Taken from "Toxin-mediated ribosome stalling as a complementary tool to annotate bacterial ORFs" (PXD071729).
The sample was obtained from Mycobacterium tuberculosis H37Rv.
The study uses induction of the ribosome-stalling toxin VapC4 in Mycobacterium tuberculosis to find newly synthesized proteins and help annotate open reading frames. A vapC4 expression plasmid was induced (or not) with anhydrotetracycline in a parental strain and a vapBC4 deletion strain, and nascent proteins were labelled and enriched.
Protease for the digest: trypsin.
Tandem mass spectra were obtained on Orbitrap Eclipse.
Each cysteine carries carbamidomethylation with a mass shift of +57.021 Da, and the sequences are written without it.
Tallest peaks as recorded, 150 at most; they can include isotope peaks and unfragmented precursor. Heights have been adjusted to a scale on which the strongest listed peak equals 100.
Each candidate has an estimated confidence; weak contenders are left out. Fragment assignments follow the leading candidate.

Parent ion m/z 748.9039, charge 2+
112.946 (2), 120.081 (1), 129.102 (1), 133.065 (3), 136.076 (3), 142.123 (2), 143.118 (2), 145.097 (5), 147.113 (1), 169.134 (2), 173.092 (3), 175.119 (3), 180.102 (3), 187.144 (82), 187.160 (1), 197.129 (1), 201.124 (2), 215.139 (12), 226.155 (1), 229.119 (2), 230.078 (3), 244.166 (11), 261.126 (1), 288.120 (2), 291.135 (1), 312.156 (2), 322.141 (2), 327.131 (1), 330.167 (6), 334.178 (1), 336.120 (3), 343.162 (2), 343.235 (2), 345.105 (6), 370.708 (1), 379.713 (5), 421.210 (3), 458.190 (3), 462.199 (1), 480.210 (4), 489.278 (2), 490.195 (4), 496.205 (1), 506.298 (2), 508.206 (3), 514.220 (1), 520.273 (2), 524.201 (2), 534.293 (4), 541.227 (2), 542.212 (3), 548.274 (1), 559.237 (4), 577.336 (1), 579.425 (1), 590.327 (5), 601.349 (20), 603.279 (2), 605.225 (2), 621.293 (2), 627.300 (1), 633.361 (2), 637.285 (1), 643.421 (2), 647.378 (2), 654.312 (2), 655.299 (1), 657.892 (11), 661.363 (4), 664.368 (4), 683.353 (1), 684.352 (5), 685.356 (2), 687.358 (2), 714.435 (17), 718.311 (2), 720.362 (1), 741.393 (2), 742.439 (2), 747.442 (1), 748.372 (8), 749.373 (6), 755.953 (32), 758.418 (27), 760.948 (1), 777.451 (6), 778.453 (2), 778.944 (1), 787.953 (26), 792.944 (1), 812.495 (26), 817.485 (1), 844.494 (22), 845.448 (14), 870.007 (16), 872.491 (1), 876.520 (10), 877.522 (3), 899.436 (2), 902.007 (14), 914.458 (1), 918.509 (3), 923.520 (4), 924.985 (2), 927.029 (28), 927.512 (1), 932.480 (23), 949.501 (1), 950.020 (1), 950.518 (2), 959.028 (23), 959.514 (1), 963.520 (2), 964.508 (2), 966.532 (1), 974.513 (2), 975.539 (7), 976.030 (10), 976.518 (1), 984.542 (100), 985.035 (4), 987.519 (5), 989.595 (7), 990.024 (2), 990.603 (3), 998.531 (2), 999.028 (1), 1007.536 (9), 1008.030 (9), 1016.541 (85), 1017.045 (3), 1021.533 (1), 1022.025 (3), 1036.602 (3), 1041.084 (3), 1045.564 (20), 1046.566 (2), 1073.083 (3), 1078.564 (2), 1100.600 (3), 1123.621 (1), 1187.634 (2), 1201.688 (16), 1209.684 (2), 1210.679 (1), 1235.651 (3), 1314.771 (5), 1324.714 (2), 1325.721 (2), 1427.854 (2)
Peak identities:
147.113: y(1)
244.166: y(2)
343.235: y(3)
506.298: y(4)
577.336: y(5)
664.368: y(6)
777.451: y(7)
876.520: y(8)
989.595: y(9)
1209.684: y(11)
1324.714: y(12)
173.092: b(2)
288.120: b(3)
508.206: b(5)
621.293: b(6)
720.362: b(7)
129.102: y(1)-H2O
226.155: y(2)-H2O
327.131: b(4)-H2O
490.195: b(5)-H2O
603.279: b(6)-H2O
145.097: a(2)
480.210: a(5)
136.076: immonium Y
778.453: y(7) isotope
877.522: y(8) isotope
990.603: y(9) isotope
1210.679: y(11) isotope
1325.721: y(12) isotope
Top hit: TADGYIVISAYVPK
Certainty: 0.90
Molecular formula: C70H109N15O21
Calculated monoisotopic mass: 1495.7922 Da
Mass error: +0.7 ppm
Observed mass: 1495.793 Da